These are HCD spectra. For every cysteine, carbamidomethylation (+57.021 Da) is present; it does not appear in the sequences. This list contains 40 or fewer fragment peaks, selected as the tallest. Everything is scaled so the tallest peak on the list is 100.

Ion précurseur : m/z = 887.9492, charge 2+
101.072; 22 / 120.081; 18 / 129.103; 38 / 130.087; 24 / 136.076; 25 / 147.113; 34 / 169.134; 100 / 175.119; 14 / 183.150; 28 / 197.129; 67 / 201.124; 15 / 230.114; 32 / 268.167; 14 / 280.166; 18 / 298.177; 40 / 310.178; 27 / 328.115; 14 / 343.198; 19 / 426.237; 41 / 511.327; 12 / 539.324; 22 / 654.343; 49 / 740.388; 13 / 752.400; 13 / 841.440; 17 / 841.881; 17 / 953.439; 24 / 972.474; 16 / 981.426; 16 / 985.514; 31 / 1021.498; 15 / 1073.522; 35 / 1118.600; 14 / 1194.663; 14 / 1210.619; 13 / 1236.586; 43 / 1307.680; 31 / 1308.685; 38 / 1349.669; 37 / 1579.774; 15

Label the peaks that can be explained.
147.113 is y1; 310.178 is y2; 740.388 is y6; 841.440 is y7; 972.474 is y8; 1073.522 is y9; 1236.586 is y10; 1349.669 is y11; 197.129 is b2; 298.177 is b3; 426.237 is b4; 539.324 is b5; 129.103 is y1-H2O; 130.087 is y1-NH3; 280.166 is b3-H2O; 169.134 is a2; 511.327 is a5; 201.124 is int(VT); 230.114 is int(TQ); 343.198 is int(TQL); 101.072 is immonium Q; 136.076 is immonium Y

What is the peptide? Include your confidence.
PVTQLYTMTSTLEYK (90%)

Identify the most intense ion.
m/z 169.134 = a2; the first 2 residues (PV), charge 1+, minus CO.

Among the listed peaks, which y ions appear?
y1, y2, y6, y7, y8, y9, y10 and y11.